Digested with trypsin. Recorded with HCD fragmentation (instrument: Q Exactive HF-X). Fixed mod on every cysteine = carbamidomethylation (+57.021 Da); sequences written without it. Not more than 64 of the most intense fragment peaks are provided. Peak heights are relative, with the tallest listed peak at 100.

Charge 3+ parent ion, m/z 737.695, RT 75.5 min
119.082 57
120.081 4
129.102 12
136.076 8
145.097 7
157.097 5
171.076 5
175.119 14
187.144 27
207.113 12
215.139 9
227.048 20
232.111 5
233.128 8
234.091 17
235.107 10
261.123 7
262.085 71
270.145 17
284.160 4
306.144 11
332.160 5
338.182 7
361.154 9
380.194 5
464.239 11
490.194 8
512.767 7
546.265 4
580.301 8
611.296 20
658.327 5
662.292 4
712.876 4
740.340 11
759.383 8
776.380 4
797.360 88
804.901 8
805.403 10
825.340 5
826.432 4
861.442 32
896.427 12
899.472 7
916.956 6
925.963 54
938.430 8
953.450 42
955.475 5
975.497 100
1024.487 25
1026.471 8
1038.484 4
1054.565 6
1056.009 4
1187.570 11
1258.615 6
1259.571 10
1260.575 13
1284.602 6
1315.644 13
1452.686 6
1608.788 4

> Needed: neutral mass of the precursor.
Computed: 2210.063 Da. Method: (m/z − 1.00728) × 3.

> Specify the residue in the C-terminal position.
Residue: arginine (R).

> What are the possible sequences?
TCVEIRPAPYAGVGECLYR
Reliability: 0.99

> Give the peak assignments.
GV-CO internal (129.102) | imm Y (136.076) | GV internal (157.097) | y1 (175.119) | YA-CO internal (207.113) | PY-CO internal (233.128) | a2 (234.091) | YA internal (235.107) | PY internal (261.123) | b2 (262.085) | APY internal (332.160) | y2 (338.182) | b3 (361.154) | b6++ (380.194) | b8++ (464.239) | b4 (490.194) | b9++ (512.767) | y4 (611.296) | b12++ (658.327) | y5 (740.340) | b6 (759.383) | y6 (797.360) | y14++ (804.901) | y14++ isotope (805.403) | y15++ (861.442) | y7 (896.427) | y16-H2O++ (916.956) | y16++ (925.963) | y8 (953.450) | y17++ (975.497) | y9 (1024.487) | b11 (1258.615) | y11 (1284.602) | b12 (1315.644) | y13 (1452.686) | y14 (1608.788)

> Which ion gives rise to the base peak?
The ion observed at m/z 975.497 is y17++. It represents the last 17 residues (VEIRPAPYAGVGECLYR), charge 2+.

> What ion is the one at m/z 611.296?
At m/z 611.296 the ion is y4, which denotes the last 4 residues (CLYR), charge 1+.